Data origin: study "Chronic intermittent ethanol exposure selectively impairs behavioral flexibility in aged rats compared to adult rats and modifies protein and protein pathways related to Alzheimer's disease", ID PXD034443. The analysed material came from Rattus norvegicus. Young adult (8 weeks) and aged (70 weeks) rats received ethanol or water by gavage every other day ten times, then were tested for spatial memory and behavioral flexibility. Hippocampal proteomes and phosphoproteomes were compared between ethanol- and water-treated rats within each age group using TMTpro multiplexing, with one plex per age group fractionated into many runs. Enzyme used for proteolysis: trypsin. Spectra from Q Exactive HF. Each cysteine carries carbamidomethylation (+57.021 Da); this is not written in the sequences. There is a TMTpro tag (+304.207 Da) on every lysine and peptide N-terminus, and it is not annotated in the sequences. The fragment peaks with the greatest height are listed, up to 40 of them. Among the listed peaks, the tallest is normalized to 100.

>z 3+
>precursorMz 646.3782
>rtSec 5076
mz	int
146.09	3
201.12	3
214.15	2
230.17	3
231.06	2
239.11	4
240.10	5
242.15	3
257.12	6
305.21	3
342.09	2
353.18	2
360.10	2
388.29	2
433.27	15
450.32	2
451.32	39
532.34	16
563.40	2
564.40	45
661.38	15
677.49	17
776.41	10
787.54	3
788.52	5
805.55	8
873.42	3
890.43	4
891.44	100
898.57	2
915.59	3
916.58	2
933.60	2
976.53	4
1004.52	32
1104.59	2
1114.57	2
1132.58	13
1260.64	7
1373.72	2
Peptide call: QVEDDIQQLLK (high)
Modifications: only the fixed ones
Chemical formula: C73[13C]14H147N17[15N]4O27
Monoisotopic mass: 1936.1126 Da
Precursor error: +0.1 ppm
Matched intensity: 91%
From protein: 26S proteasome regulatory subunit 7 (Psmc2, Q63347)
Position in protein: 47-57
Taxon: Rattus norvegicus
Annotation: b(5) (891.44); y(2) (564.40); y(1) (451.32); b(6) (1004.52); y(3) (677.49); b(2) (532.34); b(3) (661.38); b(1) (433.27); b(7) (1132.58); b(4) (776.41); y(4) (805.55); b(8) (1260.64); internal QQ (257.12); y(4)-NH3 (788.52); a(6) (976.53); b(5)-H2O (873.42); y(4)-H2O (787.54); intact tag (305.21); internal IQ (242.15); y(5)-NH3 (916.58); internal EDD (360.10); internal EDD-H2O (342.09); internal IQ-CO (214.15); b(9) (1373.72); b(7)-H2O (1114.57); a(7) (1104.59); y(5) (933.60); internal DD (231.06)